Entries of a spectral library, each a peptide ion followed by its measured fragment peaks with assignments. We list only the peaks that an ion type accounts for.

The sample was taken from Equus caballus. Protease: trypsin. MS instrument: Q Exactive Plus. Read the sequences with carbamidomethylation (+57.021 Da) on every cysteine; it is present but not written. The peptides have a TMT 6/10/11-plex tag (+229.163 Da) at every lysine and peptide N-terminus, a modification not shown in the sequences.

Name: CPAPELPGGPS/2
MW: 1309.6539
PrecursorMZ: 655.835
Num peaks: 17
102.055 7 E immonium
133.043 5 C(cam) immonium
185.092 4 y2-H2O
203.102 33 y2
212.102 12 int. PGG
230.170 100 cleaved tag
242.114 5 y3-H2O
260.124 10 y3
317.146 4 y4
362.204 6 a1
390.200 19 b1
414.198 19 y5
487.257 4 b2
558.292 13 b3
756.388 5 a5
784.383 19 b5
897.469 10 b6
Estimated confidence: 0.99

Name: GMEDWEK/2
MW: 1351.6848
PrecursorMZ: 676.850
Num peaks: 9
102.055 4 E immonium
159.091 13 W immonium
230.170 100 cleaved tag
287.191 6 b1
376.275 29 y1
505.320 3 y2
662.299 15 b4
691.398 8 y3
806.425 3 y4
Estimated confidence: 0.98